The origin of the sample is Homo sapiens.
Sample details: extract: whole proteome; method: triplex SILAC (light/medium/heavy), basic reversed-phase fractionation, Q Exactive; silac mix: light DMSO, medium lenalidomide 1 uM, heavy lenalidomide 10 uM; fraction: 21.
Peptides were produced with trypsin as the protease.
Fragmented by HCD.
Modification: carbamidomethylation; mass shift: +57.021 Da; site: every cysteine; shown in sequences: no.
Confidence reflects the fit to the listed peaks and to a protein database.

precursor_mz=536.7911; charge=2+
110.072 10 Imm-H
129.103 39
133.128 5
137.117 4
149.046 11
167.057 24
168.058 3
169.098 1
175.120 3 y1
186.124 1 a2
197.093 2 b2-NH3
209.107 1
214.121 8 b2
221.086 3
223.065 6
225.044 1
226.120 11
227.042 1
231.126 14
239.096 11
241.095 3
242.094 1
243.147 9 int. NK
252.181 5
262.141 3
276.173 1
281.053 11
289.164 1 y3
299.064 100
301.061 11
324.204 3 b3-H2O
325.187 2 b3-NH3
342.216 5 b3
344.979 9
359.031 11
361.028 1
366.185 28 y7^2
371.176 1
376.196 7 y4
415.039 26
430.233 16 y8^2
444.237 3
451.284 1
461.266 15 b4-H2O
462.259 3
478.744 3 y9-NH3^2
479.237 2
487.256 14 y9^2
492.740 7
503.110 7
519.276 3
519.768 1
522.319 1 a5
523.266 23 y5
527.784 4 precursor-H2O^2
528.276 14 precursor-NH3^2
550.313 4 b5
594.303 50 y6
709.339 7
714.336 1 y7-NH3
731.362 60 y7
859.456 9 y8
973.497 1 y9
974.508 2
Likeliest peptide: VNKHAFSGGR, probability 0.99
Mods: none; Elemental formula: C46H73N17O13; Calculated monoisotopic mass: 1071.5574 Da; Cleavages seen: 8 of 9; Source protein: Tryptophan--tRNA ligase, cytoplasmic (WARS1, P23381); Location: 372-381; Measured neutral mass: 1071.568 Da; Order not fixed by the main ion series: none